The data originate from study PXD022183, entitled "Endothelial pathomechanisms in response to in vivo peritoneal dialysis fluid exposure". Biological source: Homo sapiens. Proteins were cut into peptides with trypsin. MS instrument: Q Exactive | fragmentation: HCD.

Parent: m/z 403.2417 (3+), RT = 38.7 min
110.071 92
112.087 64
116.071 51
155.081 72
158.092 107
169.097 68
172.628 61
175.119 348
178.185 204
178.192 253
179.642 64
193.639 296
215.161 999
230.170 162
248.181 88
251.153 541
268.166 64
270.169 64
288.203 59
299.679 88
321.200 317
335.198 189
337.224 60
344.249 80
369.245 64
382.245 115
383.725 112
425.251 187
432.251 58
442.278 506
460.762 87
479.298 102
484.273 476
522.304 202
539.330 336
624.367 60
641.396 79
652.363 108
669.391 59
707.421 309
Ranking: {"[TMT6plex]-RDPAPPGLR": 0.99}
Modifications: a TMT 6/10/11-plex tag on the N-terminus; Molecular formula: C50[13C]4H91N16[15N]O14; Error: -0.3 ppm; Intensity explained: 64%; Bonds covered: 8 of 8; Protein match: Protein scribble homolog (SCRIB, Q14160); Location: 1091-1099; Taxon: Homo sapiens; Measured neutral mass: 1206.703 Da; Order taken from the database: none
Peak assignments:
* 112.09 = imm. R-NH3
* 155.08 = internal PG
* 158.09 = y1-NH3+
* 169.10 = internal PA
* 175.12 = y1+
* 193.64 = b1++
* 230.17 = tag ion
* 251.15 = b2++
* 268.17 = internal PGL
* 270.17 = y5++
* 288.20 = y2+
* 299.68 = b3++
* 335.20 = b4++
* 383.73 = b5++
* 425.25 = y4-NH3+
* 432.25 = b6++
* 442.28 = y4+
* 460.76 = b7++
* 484.27 = b2-NH3+
* 522.30 = y5-NH3+
* 539.33 = y5+
* 641.40 = a4+
* 652.36 = b4-NH3+
* 669.39 = b4+
* 707.42 = y7+